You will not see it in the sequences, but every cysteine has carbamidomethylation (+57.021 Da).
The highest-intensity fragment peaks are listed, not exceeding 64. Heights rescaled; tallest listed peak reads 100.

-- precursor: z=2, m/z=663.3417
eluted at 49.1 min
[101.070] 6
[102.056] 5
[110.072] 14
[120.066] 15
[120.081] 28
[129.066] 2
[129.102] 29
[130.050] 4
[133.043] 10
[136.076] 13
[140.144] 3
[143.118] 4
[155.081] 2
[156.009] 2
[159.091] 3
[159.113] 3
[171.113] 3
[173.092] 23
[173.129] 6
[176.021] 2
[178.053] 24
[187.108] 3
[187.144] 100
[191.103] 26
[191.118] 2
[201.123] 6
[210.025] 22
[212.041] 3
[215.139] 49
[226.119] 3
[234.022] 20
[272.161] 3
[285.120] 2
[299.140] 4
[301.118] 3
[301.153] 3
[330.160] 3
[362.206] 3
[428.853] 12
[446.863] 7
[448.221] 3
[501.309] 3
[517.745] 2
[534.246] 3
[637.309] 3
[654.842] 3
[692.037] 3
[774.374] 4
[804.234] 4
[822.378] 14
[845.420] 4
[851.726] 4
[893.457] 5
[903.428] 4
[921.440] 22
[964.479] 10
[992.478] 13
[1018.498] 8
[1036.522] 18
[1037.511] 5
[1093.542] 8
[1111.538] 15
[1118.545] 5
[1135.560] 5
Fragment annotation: {"y1 +T": 120.066, "y2 +A": 191.103, "y9": 964.479, "y10 +F": 1111.538, "b2 +TL": 215.139, "b3 +F": 362.206, "b5 +GD": 534.246, "b9": 1036.522, "b10 +V": 1135.560, "y1-18": 102.056, "y2-18": 173.092, "y3-18": 272.161, "y10-18": 1093.542, "b9-18": 1018.498, "b10-17": 1118.545, "a2": 187.144, "int VA-28": 143.118, "int VA": 171.113, "int TV-28": 173.129, "int TV": 201.123, "int GDK": 301.153, "int FGDK": 448.221, "imm F": 120.081, "imm C(cam)": 133.043}
Call: TLFGDKLCTVAT, probability 0.99
Modified residues: only the fixed ones | Elemental formula: C58H96N14O19S | Theoretical neutral mass: 1324.6697 Da | Error: -0.6 ppm | Explained intensity: 55% | Bond coverage: 6 of 11 | Taxon: Homo sapiens | Order taken from the database: T1-L2, G4-D5, K6-T9

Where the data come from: The origin of the sample is Homo sapiens. Sample details: material: blood plasma; extract: acetonitrile precipitation and HLB solid-phase extraction (peptides). There was no protease digestion in this experiment. The experiment used Q Exactive as its mass spectrometer.